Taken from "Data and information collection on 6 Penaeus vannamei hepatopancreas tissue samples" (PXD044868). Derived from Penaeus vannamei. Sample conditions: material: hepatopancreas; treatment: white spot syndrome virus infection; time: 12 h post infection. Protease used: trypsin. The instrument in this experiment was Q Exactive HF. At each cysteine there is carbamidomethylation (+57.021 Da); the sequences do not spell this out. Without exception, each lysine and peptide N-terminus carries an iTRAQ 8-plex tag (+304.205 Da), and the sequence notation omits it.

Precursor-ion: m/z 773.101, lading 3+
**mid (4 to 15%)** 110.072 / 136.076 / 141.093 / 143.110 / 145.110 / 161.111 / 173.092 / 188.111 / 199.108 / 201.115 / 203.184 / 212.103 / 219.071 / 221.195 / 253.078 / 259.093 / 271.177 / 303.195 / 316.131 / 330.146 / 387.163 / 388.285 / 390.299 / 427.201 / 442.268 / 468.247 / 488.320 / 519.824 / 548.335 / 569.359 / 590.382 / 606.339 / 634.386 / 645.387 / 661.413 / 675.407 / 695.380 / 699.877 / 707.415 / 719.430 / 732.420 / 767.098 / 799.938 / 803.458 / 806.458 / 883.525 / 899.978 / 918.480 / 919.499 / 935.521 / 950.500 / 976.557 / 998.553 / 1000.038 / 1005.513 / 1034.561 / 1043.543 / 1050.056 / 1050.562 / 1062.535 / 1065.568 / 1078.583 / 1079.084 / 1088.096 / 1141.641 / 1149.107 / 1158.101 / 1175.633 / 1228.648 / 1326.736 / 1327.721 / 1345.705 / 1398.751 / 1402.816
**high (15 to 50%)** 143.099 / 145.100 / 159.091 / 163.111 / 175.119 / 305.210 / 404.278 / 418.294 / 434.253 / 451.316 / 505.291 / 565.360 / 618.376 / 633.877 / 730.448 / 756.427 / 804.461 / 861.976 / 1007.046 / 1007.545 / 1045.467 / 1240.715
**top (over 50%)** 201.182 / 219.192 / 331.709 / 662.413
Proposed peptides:
1. LTAESLGLTEDEFKR: 90%
Formula: C88[13C]14H169N25[15N]2O33
Calculated monoisotopic mass: 2316.2786 Da
Explained intensity: 16%
Backbone bonds with an ion: 11 of 14
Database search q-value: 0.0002
Source protein: Putative rab5 GDP/GTP exchange factor-like isoform X1 (C7M84_018344, A0A3R7SJL7)
Residues: 373-387
Observed mass: 2316.281 Da
Peak labels: 175.12 y(1); 305.21 intact tag; 390.30 a(1); 418.29 b(1); 442.27 y(4) 2+; 590.38 b(3); 699.88 y(9) 2+; 719.43 b(4); 756.43 y(10) 2+; 767.10 precursor-H2O 3+; 799.94 y(11) 2+; 806.46 b(5); 883.53 y(4); 899.98 y(13) 2+; 950.50 y(14) 2+; 976.56 b(7); 998.55 y(5); 1228.65 y(7); 1398.75 y(9)